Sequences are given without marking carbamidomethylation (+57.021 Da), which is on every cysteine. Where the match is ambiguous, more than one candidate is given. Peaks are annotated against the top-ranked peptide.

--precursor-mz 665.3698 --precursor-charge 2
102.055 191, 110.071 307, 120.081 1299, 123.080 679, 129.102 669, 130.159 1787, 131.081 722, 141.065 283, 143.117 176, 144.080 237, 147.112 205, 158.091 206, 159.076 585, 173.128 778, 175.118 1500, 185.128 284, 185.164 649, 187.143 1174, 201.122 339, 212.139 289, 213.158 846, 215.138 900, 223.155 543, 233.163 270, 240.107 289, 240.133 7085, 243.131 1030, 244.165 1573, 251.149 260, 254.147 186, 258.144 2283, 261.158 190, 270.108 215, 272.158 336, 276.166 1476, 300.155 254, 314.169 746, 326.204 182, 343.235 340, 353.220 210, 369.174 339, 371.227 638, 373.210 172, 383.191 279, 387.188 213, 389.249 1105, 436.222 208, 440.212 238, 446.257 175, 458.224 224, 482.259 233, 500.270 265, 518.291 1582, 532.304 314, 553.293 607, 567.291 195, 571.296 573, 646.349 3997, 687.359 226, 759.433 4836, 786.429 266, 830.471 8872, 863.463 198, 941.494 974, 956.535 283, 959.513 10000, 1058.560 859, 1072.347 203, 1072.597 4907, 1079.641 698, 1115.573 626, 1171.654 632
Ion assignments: 102.06 -> imm(E), 131.08 -> a2, 141.07 -> b2-H2O, 158.09 -> y1-NH3, 159.08 -> b2, 173.13 -> internal TV-CO, 175.12 -> y1, 185.13 -> internal AL, 185.16 -> internal VL-CO, 187.14 -> internal LT-CO, 201.12 -> internal TV, 213.16 -> internal VL, 215.14 -> internal LT, 240.13 -> b3-H2O, 243.13 -> internal LE, 258.14 -> b3, 276.17 -> y2, 314.17 -> internal LEA, 343.24 -> a4, 353.22 -> b4-H2O, 371.23 -> b4, 389.25 -> y3, 482.26 -> b5-H2O, 500.27 -> b5, 518.29 -> y4, 553.29 -> b6-H2O, 646.35 -> y5, 759.43 -> y6, 830.47 -> y7, 941.49 -> b9, 959.51 -> y8, 1072.60 -> y9, 1171.65 -> y10
Candidates:
1) GTVLEALQELTR, 99%
PTMs: none | Theoretical neutral mass: 1328.7300 Da | Intensity explained: 79% | Bond coverage: 10 of 11 | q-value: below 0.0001 | Protein: SpoIIIJ-associated protein (RAM_48010, A0A9R0PGQ1) | Position in protein: 85-96 | Precursor neutral mass: 1328.725 Da

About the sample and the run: Material from Amycolatopsis mediterranei S699 was analysed. Experimental condition: material: cells. Protease: trypsin. The measurements were made on Q Exactive.